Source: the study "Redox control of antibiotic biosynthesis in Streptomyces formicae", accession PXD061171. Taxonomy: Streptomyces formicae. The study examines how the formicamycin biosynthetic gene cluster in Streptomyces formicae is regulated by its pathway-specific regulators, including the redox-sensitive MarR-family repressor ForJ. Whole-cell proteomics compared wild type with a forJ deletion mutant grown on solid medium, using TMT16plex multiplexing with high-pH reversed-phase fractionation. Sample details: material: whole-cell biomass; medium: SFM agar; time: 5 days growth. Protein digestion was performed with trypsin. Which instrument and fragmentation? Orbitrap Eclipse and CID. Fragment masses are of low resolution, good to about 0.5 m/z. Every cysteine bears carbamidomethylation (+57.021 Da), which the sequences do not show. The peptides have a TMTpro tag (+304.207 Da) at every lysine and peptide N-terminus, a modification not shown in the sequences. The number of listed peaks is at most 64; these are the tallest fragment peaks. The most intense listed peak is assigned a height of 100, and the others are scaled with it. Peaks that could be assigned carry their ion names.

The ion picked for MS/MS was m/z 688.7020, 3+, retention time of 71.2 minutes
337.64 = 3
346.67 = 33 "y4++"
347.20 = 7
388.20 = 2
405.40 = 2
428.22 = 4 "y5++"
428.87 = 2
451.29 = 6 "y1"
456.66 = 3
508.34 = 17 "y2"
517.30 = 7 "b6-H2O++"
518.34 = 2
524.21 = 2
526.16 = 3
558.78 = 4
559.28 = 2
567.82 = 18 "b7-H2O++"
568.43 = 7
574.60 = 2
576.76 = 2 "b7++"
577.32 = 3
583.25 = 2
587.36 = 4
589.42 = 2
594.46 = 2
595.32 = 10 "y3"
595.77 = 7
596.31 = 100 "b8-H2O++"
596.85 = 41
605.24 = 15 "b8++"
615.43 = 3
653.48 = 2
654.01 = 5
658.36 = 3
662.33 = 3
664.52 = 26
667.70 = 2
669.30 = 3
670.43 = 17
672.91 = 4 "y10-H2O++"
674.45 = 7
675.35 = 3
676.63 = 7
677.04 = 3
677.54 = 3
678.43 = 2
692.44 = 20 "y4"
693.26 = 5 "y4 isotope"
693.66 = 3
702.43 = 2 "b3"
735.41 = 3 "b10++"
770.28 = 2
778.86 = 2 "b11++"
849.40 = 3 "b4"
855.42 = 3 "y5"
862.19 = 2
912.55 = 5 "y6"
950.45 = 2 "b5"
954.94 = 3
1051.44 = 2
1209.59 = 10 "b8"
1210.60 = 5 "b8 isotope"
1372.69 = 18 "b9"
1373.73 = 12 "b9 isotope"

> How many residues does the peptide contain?
Number of residues: 13.

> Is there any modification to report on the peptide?
The answer is no.

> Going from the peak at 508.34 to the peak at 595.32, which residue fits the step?
Gap of 86.98 observed, consistent with residue mass 87.03 for serine (S).

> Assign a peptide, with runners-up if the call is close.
{"YAYFTTTGYPSGK": "99%"}

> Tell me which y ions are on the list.
y1, y2, y3, y4, y5 and y6.

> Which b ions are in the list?
b3, b4, b5, b7, b8, b9, b10 and b11.

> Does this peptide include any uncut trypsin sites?
No, none.

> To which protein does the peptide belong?
Uncharacterized protein (KY5_4825c, A0A291QEH3), residues 236 to 248.